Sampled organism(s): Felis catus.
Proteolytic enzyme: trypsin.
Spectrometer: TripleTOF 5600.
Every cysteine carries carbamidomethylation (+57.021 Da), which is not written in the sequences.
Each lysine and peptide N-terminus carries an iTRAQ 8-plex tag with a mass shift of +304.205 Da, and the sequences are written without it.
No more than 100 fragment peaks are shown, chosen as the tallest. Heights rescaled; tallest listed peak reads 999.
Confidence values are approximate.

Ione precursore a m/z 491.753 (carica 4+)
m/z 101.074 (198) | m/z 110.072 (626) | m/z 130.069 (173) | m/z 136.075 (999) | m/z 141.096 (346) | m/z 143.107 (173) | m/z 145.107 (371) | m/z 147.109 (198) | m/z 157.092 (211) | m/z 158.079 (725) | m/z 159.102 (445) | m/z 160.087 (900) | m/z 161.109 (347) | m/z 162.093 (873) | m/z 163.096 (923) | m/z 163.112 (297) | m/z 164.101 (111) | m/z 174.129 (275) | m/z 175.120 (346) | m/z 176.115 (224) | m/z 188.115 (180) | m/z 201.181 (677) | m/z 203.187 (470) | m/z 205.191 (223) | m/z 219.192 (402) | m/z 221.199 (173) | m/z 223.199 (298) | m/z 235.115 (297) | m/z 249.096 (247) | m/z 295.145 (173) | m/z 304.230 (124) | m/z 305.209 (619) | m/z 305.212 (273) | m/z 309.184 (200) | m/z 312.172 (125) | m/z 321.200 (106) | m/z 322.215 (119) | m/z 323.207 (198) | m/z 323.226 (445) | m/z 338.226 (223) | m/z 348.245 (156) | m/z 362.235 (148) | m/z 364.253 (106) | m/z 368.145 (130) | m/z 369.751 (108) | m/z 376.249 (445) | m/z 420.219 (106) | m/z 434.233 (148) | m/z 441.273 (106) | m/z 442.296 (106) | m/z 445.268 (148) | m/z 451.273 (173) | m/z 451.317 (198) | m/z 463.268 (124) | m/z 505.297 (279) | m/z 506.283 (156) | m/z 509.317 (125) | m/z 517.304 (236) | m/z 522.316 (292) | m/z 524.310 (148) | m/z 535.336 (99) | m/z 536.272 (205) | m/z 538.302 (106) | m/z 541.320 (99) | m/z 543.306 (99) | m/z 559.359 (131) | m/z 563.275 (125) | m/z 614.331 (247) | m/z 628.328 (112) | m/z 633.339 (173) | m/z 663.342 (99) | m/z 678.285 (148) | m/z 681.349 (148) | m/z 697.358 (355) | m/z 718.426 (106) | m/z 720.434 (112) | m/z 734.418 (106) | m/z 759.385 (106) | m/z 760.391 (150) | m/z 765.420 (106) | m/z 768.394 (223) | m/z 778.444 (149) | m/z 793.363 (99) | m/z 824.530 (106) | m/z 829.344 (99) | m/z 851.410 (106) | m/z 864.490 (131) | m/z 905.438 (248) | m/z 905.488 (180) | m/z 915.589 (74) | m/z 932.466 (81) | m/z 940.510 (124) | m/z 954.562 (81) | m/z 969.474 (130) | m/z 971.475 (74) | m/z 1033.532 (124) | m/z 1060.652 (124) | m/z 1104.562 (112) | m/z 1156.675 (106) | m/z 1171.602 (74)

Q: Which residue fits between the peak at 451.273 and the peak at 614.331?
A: Peak-to-peak difference 163.058; matches tyrosine (Y), residue mass 163.063.

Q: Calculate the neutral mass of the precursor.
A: That works out to 1962.983 Da: (m/z − 1.00728) × 4.

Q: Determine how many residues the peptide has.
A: 13 residues long.

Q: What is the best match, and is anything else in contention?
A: AEQPHQHAM(+15.99)YYLR
Confidence in the match: 0.90
Close rivals: n/a

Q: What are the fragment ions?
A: 175.120 = y1, 451.273 = y3, 614.331 = y4, 969.474 = y7, 376.249 = b1, 505.297 = b2, 633.339 = b3, 434.233 = b5(2+), 110.072 = imm(H), 136.075 = imm(Y), 305.212 = cleaved tag

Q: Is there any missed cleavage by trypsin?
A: None.